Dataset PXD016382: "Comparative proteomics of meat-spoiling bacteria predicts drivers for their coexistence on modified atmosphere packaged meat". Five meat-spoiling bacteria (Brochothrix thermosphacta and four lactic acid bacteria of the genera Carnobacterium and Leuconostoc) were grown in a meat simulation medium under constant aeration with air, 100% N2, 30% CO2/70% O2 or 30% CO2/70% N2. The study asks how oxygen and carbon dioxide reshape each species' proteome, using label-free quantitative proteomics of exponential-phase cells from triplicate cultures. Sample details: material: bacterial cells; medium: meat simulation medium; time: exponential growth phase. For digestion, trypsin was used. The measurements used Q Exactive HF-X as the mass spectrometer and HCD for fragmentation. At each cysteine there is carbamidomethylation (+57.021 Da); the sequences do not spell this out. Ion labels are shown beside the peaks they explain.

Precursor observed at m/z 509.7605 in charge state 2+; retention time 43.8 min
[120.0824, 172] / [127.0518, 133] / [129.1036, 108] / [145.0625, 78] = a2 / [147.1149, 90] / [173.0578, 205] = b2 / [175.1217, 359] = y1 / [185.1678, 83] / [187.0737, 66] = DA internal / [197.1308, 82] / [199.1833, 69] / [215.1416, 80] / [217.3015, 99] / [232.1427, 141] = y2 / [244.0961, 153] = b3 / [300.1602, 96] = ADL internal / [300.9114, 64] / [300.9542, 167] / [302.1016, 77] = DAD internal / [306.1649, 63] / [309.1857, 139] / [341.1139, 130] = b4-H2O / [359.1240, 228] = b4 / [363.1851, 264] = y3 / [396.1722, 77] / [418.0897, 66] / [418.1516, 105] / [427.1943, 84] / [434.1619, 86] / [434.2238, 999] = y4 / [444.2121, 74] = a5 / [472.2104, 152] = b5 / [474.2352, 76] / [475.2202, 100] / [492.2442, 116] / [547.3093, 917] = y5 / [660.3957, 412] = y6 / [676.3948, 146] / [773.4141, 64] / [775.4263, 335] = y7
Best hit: GDADLLAMGR (0.99)
Modified residues: none; Molecular formula: C41H71N13O15S; Error: +14.8 ppm; Explained intensity: 67%; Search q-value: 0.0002; Stretches of unproven order: G1-D2